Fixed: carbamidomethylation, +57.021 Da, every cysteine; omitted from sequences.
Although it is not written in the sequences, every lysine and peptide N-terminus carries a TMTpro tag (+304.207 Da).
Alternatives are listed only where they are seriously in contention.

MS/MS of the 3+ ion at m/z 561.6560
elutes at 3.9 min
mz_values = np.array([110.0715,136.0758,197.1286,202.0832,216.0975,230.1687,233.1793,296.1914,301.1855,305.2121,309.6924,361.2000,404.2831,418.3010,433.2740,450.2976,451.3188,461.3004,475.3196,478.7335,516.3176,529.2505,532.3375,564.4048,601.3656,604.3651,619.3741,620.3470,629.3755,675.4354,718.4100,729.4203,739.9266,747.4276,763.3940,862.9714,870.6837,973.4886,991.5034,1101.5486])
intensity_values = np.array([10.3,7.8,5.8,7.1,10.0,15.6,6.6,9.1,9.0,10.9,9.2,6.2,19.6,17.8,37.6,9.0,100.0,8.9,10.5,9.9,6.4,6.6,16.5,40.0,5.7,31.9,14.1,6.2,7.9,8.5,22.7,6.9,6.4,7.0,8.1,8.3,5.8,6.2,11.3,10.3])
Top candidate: LGGSQEDQIK - 0.99
Molecular formula: C60[13C]14H125N15[15N]4O24
Calculated monoisotopic mass: 1681.9496 Da
Precursor mass error: -2.0 ppm
Explained intensity: 51%
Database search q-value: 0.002
Protein: Transaldolase (TALDO1, P37837)
Location: 72-81
Protein's organism: Homo sapiens
Order not fixed by the main ion series: E6-D7
Peak labels:
y1	451.3188
y2	564.4048
b1	418.3010
b2	475.3196
b3	532.3375
b4	619.3741
b5	747.4276
b7	991.5034
y3-17	675.4354
b4-18	601.3656
b5-18	729.4203
b7-18	973.4886
b8-18	1101.5486
internal GGS	202.0832
internal SQ	216.0975
tag ion	305.2121

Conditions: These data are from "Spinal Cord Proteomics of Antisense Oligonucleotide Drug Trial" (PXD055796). The sample comes from Homo sapiens. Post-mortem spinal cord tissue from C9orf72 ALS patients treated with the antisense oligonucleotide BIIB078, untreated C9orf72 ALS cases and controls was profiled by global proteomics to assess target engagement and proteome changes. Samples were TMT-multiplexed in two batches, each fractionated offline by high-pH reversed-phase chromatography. Sample conditions: run type: fraction series; material: spinal cord tissue; extract: high-pH reversed-phase peptide fraction; fraction: 86. Proteins were proteolysed with trypsin. MS/MS on Orbitrap Astral, fragmentation by HCD.